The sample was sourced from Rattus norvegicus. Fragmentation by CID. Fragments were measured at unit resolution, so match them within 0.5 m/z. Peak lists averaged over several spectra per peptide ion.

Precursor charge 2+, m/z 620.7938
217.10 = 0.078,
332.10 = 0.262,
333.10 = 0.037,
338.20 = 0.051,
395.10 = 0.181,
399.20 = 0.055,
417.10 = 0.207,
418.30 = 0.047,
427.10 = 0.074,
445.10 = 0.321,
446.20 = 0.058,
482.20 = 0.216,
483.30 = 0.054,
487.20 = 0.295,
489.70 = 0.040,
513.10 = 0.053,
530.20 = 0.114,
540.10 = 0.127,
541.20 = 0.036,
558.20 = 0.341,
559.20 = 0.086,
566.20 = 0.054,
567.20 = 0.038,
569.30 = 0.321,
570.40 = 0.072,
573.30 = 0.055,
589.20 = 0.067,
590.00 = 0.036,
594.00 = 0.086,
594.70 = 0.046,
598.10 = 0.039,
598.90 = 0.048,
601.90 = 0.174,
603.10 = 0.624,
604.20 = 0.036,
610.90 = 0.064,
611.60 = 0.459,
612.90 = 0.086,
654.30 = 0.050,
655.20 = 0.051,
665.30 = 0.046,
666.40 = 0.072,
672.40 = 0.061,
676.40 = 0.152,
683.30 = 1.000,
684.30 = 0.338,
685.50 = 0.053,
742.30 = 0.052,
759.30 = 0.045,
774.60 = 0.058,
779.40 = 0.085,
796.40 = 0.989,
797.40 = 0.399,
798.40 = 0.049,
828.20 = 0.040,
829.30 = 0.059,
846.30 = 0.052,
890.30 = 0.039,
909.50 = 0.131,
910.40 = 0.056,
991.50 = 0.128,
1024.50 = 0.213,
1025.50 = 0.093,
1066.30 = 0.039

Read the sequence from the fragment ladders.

With m/z 620.7938 and charge 2+, the precursor has a neutral mass of 1239.573 Da.

We read the y series from the C-terminus, starting from water plus a proton (19.018):
y2 338.20: +319.18 = a gap (could be R + Y, in either order)
y3 395.10: +56.90 = G
y4 482.20: +87.10 = S
y5 569.30: +87.10 = S
y6 683.30: +114.00 = N
y7 796.40: +113.10 = L/I
y8 909.50: +113.10 = L/I
y9 1024.50: +115.00 = D
From the final y ion to the full peptide (MH+): 216.08 = a gap (could be C + L/I, or D + T, or E + S, in either order)

Stepping through the b ions from the N-terminus, beginning from a proton (1.007):
b2 217.10: +216.09 = a gap (could be C + L/I, or D + T, or E + S, in either order)
b3 332.10: +115.00 = D
b4 445.10: +113.00 = L/I
b5 558.20: +113.10 = L/I
b6 672.40: +114.20 = N
b7 759.30: +86.90 = S
b8 846.30: +87.00 = S
MH+ - H2O - last b ion: 376.27 = a gap (residues unknown)

From these steps alone: [gap 216.09]DLLNSSG[gap 319.18]. L stands for leucine or isoleucine, which have the same mass.

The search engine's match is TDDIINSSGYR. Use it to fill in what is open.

216.09: TD, 216.075 by calculation
319.18: YR, 319.164 by calculation
Total: 1239.573 Da calculated, 1239.573 Da from the precursor.

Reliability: 99%
Assigned peaks:
mz,ion
217.10,b2
332.10,b3
338.20,y2
395.10,y3
417.10,a4
427.10,b4-18
445.10,b4
446.20,b4+i
482.20,y4
483.30,y4+i
558.20,b5
559.20,b5+i
569.30,y5
611.60,p-18^2
654.30,b6-18
655.20,b6-17
665.30,y6-18
672.40,b6
683.30,y6
684.30,y6+i
742.30,b7-17
759.30,b7
779.40,y7-17
796.40,y7
797.40,y7+i
829.30,b8-17
846.30,b8
909.50,y8
910.40,y8+i
1024.50,y9
1025.50,y9+i